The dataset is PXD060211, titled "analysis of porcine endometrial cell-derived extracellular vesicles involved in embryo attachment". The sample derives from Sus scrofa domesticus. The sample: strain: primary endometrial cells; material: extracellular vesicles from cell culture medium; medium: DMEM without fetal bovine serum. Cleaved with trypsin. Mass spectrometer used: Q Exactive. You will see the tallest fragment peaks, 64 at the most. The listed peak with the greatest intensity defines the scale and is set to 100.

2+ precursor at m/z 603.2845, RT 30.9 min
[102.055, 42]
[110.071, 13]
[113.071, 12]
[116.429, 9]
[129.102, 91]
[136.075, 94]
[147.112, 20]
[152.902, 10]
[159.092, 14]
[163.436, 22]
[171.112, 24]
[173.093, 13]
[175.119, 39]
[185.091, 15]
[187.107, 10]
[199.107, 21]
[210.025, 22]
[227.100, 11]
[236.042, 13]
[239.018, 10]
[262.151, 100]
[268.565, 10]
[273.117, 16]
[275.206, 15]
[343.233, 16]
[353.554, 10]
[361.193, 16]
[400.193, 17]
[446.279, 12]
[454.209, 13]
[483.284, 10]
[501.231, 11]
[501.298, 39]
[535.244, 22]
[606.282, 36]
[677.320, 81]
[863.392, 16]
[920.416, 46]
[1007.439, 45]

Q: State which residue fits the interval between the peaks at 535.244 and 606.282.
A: It works out to 71.038, which fits alanine (A) (residue mass 71.037).

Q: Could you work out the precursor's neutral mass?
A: That works out to 1204.554 Da: (m/z − 1.00728) × 2.

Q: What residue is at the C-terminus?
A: That is arginine (R).

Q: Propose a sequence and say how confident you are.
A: TPSGWAAASDSR, 0.90

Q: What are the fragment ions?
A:
mz,ion
175.119,y1+
262.151,y2+
535.244,y5+
606.282,y6+
677.320,y7+
863.392,y8+
920.416,y9+
1007.439,y10+
199.107,b2+
171.112,a2+
185.091,int. PS
400.193,int. WAAA
159.092,imm. W

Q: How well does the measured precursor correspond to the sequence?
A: m/z calculated: 603.2809. Resulting error: +6.0 ppm.